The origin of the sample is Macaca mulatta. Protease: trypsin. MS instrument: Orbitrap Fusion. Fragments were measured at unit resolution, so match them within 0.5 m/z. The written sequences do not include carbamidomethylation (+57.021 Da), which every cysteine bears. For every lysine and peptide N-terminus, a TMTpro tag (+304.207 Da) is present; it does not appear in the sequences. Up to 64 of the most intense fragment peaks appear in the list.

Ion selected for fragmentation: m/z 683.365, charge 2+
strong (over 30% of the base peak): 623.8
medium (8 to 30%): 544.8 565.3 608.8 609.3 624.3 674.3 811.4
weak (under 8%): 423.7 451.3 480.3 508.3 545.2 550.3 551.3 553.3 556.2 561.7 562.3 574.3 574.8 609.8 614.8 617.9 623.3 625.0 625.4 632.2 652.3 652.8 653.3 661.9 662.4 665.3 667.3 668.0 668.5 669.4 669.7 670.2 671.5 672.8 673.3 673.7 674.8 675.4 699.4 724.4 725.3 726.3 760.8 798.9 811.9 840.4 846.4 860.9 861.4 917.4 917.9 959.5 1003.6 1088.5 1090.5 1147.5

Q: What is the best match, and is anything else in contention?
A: {"GSLHFIEQM": "near certain"}

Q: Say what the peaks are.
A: 544.8 -> b7++, 562.3 -> b3, 608.8 -> b8++, 667.3 -> y5, 674.3 -> parent-H2O++, 699.4 -> b4, 846.4 -> b5, 917.4 -> y7, 959.5 -> b6, 1088.5 -> b7

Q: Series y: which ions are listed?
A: y5 and y7.

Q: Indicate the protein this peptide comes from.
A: Adhesion G-protein coupled receptor G2 (EGK_20311, A0A8J8Y8Z3), residues 1009 to 1017.